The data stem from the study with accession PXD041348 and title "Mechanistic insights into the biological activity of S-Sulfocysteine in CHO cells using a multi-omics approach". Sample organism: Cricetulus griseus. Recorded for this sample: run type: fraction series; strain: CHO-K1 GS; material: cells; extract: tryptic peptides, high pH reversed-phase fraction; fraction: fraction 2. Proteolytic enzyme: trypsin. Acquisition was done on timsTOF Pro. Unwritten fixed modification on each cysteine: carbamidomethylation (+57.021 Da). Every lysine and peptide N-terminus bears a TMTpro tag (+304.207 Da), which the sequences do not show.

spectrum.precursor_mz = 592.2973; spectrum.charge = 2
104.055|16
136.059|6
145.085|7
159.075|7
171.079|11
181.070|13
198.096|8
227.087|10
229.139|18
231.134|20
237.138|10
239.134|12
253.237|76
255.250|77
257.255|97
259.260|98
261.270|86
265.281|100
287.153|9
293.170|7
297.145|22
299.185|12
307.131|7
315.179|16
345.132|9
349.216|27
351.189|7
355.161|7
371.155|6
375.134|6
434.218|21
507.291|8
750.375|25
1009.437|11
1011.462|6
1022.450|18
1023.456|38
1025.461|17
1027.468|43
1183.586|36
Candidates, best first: {"AMQDMQR": 0.80}
Peak identities: 434.218 (y3); 507.291 (b2); 750.375 (b4); 1183.586 (prec); 104.055 (imm. M)